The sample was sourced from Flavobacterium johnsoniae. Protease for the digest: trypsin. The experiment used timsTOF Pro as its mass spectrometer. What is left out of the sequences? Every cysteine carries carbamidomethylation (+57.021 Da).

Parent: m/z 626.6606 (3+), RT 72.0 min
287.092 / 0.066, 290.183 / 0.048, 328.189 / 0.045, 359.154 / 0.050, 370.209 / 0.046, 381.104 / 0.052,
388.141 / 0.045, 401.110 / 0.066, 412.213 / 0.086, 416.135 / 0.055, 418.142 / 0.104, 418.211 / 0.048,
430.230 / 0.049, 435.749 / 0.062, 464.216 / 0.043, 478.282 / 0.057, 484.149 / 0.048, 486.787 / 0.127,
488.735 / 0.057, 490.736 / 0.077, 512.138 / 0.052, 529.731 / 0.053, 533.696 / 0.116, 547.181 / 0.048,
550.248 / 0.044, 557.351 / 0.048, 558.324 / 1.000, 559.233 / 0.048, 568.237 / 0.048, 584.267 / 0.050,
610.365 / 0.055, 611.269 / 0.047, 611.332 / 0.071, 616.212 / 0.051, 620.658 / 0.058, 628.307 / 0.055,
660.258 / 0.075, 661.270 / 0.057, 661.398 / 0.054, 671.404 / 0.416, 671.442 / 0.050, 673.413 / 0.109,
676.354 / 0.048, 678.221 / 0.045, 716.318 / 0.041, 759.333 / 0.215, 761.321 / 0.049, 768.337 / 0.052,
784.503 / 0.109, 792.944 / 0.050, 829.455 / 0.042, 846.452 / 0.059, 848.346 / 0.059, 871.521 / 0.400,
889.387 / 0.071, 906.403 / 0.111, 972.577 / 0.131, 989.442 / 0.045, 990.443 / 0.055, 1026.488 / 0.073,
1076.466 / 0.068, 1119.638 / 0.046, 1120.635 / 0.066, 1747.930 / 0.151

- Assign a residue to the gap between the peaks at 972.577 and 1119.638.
  It works out to 147.061, which fits phenylalanine (F) (residue mass 147.068).

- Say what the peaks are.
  {"401.110": "b(4)-NH3", "418.142": "b(4)", "478.282": "y(9)-NH3^2", "486.787": "y(9)^2", "547.181": "b(5)", "558.324": "y(5)", "620.658": "prec-H2O^3", "660.258": "b(6)", "671.404": "y(6)", "759.333": "b(7)", "784.503": "y(7)", "871.521": "y(8)", "889.387": "b(8)-NH3", "906.403": "b(8)", "972.577": "y(9)", "989.442": "b(9)-H2O", "990.443": "b(9)-H2O 13C", "1076.466": "b(10)-H2O", "1119.638": "y(10)"}

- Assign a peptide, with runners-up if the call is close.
  MGNDEIVFTSLIPGKEK - 0.99

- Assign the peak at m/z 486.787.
  m/z 486.787 is y(9)^2: the last 9 residues (TSLIPGKEK), charge 2+.

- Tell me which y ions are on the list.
  y5, y6, y7, y8, y9 and y10.